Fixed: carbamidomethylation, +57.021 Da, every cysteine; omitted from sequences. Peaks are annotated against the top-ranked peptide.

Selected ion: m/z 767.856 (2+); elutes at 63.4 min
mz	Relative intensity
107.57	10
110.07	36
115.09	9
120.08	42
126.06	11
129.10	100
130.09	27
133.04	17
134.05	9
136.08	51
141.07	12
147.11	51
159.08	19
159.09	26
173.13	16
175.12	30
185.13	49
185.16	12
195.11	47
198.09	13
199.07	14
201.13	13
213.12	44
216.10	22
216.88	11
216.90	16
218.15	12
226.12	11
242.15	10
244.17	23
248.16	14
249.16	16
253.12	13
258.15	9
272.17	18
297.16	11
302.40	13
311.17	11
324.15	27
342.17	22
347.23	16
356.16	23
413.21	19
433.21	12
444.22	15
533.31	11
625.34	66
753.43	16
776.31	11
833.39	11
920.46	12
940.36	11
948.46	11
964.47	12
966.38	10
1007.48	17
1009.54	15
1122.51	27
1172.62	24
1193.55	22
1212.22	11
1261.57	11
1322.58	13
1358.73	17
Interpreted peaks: 147.11 is y1 +K, 248.16 is y2 +T, 347.23 is y3 +V, 533.31 is y4 +W, 920.46 is y8, 1007.48 is y9 +S, 1122.51 is y10 +D, 1193.55 is y11 +A, 1322.58 is y12 +E, 213.12 is b2 +[+26.0157]-VS, 342.17 is b3 +E, 413.21 is b4 +A, 129.10 is y1-18, 130.09 is y1-17, 195.11 is b2-18, 324.15 is b3-18, 185.13 is a2, 159.09 is immonium W
Call: [+26.0157]-VSEADSSNADWVTK - 0.85
PTMs: an acetaldehyde adduct on the N-terminus
Matched intensity: 41%
Bond coverage: 9 of 13
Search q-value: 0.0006
From protein: Complement factor B (CFB, P00751)
Protein positions: 324-337
Species: Homo sapiens

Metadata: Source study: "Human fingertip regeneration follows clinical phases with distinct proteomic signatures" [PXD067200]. Organism of origin: Homo sapiens. Proteolysis was carried out with trypsin. Analysis was carried out on Q Exactive HF.